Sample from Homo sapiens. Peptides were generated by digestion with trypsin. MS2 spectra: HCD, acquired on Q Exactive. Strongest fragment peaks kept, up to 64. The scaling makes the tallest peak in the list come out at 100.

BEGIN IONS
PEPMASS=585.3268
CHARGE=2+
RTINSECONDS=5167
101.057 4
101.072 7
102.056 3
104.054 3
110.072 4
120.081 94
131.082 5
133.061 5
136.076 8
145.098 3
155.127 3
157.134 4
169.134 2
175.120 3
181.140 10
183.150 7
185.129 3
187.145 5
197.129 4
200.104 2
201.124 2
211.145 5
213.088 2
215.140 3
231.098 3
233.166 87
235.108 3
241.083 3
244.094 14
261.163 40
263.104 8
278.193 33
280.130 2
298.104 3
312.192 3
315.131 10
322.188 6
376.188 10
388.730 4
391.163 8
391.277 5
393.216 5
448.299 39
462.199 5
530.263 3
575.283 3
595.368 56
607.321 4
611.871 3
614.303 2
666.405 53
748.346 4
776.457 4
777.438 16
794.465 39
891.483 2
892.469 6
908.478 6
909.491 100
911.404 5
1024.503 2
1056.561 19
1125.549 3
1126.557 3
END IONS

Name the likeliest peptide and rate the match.
LFDQAFGLPR(+6), 0.99

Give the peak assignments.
[(101.072, "immonium Q"), (120.081, "immonium F"), (181.140, "y1"), (183.150, "LP-CO internal"), (200.104, "QA internal"), (211.145, "LP internal"), (233.166, "a2"), (235.108, "FD-CO internal"), (244.094, "DQ internal"), (261.163, "b2"), (263.104, "FD internal"), (278.193, "y2"), (315.131, "DQA internal"), (376.188, "b3"), (391.163, "FDQ internal"), (391.277, "y3"), (448.299, "y4"), (462.199, "FDQA internal"), (575.283, "b5"), (595.368, "y5"), (666.405, "y6"), (777.438, "y7-NH3"), (794.465, "y7"), (891.483, "y8-H2O"), (909.491, "y8"), (1056.561, "y9")]